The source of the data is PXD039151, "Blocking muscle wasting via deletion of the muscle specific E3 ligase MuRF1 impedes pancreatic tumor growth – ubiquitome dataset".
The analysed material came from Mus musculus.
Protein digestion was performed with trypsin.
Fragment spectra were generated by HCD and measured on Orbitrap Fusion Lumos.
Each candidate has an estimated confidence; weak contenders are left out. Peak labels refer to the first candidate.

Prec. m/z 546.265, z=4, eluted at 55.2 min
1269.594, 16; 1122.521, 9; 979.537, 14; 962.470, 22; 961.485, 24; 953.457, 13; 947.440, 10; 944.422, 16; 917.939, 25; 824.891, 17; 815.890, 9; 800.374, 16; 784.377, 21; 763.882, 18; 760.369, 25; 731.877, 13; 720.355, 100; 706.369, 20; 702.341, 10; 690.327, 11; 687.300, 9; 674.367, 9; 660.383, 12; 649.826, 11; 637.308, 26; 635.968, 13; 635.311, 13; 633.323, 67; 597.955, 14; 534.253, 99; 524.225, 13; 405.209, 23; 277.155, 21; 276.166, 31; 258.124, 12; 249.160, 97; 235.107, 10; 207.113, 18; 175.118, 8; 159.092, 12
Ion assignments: y1 = 175.118 | y2 = 276.166 | y3 = 405.209 | y4 = 534.253 | y5 = 633.323 | y6 = 720.355 | y8 = 1122.521 | y9 = 1269.594 | y9++ = 635.311 | y11++ = 760.369 | y13++ = 917.939 | y14++ = 953.457 | y14+++ = 635.968 | y15+++ = 690.327 | b2 = 277.155 | b6 = 800.374 | b12++ = 824.891 | y6-H2O = 702.341 | b12-H2O++ = 815.890 | a2 = 249.160 | internal YA-CO = 207.113 | internal YA = 235.107 | internal AW = 258.124 | internal AWEH = 524.225 | immonium W = 159.092
Shortlist:
- LYAWEHIFC(+57.02)K(+114.04)SVEETR 0.99
Molecular formula: C98H144N26O29S
Theoretical neutral mass: 2181.0313 Da
Share of listed intensity explained: 74%
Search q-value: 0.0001
Organism: Mus musculus
Neutral mass: 2181.031 Da
Residues the ladder does not order: W4-E5, C9-K10